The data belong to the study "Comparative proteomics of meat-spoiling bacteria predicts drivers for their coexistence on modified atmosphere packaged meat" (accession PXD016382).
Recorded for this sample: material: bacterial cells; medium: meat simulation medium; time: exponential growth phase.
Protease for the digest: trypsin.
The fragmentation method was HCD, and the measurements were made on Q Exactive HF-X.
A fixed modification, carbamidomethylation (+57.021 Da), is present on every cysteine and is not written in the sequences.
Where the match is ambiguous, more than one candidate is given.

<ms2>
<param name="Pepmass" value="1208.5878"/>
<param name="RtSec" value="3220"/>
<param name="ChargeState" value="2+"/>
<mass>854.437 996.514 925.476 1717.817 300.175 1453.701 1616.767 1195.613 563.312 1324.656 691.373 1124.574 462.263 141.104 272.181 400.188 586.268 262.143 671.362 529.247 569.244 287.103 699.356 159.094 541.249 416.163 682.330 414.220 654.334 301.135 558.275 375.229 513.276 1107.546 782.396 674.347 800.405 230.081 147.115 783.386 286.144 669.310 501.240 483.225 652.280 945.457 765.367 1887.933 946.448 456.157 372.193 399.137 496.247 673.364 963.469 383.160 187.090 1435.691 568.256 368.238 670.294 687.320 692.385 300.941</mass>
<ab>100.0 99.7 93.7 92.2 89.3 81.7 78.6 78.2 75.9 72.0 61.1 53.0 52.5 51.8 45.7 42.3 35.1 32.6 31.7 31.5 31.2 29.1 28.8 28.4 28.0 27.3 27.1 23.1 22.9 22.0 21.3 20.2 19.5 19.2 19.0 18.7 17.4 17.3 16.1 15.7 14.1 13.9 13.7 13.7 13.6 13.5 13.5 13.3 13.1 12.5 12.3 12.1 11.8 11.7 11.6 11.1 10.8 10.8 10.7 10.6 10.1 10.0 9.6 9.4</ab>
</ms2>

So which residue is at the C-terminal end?
K = lysine.

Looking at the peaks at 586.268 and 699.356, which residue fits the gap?
The spacing comes out at 113.088. That corresponds to leucine or isoleucine (L/I), residue mass 113.084.

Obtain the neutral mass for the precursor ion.
The expression (m/z − 1.00728) × 2 evaluates to 2415.161 Da.

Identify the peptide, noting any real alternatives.
IWNDGLTYEEAQAAYQTSLDK
Estimated confidence: firm

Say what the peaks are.
mz,ion
147.12,y1
262.14,y2
375.23,y3
462.26,y4
563.31,y5
691.37,y6
854.44,y7
925.48,y8
996.51,y9
1124.57,y10
1195.61,y11
1324.66,y12
1453.70,y13
1616.77,y14
1717.82,y15
1887.93,y17
300.18,b2
414.22,b3
529.25,b4
586.27,b5
699.36,b6
800.41,b7
963.47,b8
673.36,y6-H2O
674.35,y6-NH3
1107.55,y10-NH3
1435.69,y13-H2O
568.26,b5-H2O
569.24,b5-NH3
682.33,b6-NH3
782.40,b7-H2O
783.39,b7-NH3
945.46,b8-H2O
946.45,b8-NH3
272.18,a2
558.28,a5
671.36,a6
230.08,int. ND
286.14,int. DGL
287.10,int. NDG
301.14,int. WN
400.19,int. NDGL
416.16,int. WND
159.09,immonium W

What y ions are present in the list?
y1, y2, y3, y4, y5, y6, y7, y8, y9, y10, y11, y12, y13, y14, y15 and y17.

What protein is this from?
Aldo/keto reductase (pgoN, A0A1D2LJN4, Brochothrix thermosphacta), residues 84 to 104.

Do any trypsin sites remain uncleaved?
The peptide contains none.

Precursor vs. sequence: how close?
Calculated m/z: 1208.5688; error: +15.7 ppm.